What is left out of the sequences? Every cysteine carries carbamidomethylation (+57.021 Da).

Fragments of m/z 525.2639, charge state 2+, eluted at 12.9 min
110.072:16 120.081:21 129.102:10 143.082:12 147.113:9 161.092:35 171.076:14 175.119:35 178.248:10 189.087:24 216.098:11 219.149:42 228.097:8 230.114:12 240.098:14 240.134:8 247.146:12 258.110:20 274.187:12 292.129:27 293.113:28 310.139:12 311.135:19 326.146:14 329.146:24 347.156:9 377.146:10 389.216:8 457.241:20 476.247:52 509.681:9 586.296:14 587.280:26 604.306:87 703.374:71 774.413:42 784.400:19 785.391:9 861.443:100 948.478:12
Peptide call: TSSAVQSVDR - confident
Mods: none | Chemical formula: C41H72N14O18 | Calculated monoisotopic mass: 1048.5149 Da | Matched intensity: 62% | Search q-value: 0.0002 | Precursor neutral mass: 1048.513 Da | Order not shown by the fragments: V8-D9
Peak annotations:
y1	175.119
y3	389.216
y4	476.247
y5	604.306
y6	703.374
y7	774.413
y8	861.443
y9	948.478
b2	189.087
b4	347.156
y5-H2O	586.296
y5-NH3	587.280
b2-H2O	171.076
b3-H2O	258.110
b4-H2O	329.146
a2	161.092
internal QS	216.098

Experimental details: Sample organism: Moorella thermoacetica ATCC 39073. Sample conditions: strain: ATCC 39073. Enzyme: trypsin. The measurements used Orbitrap Fusion Lumos as the mass spectrometer and HCD for fragmentation.